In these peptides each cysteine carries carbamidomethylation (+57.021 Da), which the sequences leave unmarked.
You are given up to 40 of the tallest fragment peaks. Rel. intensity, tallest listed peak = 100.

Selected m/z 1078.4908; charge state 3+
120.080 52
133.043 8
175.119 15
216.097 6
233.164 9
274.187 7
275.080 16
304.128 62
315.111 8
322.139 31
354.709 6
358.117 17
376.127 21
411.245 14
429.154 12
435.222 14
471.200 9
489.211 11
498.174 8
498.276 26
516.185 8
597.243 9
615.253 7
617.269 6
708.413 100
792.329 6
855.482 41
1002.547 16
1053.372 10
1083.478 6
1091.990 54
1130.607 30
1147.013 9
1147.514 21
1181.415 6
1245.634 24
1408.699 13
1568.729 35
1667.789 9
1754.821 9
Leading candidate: SSFICNTLQPGCNSVCYDQFFPISHVR
Probability: 0.99
Formula: C141H209N39O43S3 | Precursor error: -0.7 ppm | Intensity explained: 92% | Bonds covered: 16 of 26 | From protein: Gap junction beta-1 protein (GJB1, P08034) | Residues: 49-75 | Measured neutral mass: 3232.451 Da | Order taken from the database: S1-F3, C5-Q9, P10-N13, P22-I23
Marked peaks: 175.119 -> y1 +R, 274.187 -> y2 +V, 411.245 -> y3 +H, 498.276 -> y4 +S, 708.413 -> y6 +PI, 354.709 -> y6++, 855.482 -> y7 +F, 1002.547 -> y8 +F, 1130.607 -> y9 +Q, 1245.634 -> y10 +D, 1408.699 -> y11 +Y, 1568.729 -> y12 +C, 1667.789 -> y13 +V, 1754.821 -> y14 +S, 1091.990 -> y18++, 322.139 -> b3 +SSF, 435.222 -> b4 +I, 1083.478 -> y18-NH3++, 1147.013 -> y19-H2O++, 1147.514 -> y19-NH3++, 304.128 -> b3-H2O, 792.329 -> b7-H2O, 216.097 -> int NT, 275.080 -> int CN, 315.111 -> int PGC, 358.117 -> int CNT-H2O, 376.127 -> int CNT, 429.154 -> int PGCN, 489.211 -> int ICNT, 516.185 -> int PGCNS, 615.253 -> int PGCNSV, 120.080 -> Imm-F, 133.043 -> Imm-C(cam)

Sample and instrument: The sample derives from Homo sapiens. Sample details: clinical group: histologically normal; time: adult; material: spinal cord; extract: basic reversed-phase peptide fractionation; method: basic reversed-phase fractionation, LTQ Orbitrap Elite; fraction: 05. The peptides come from proteins digested with trypsin. MS/MS fragmentation: HCD.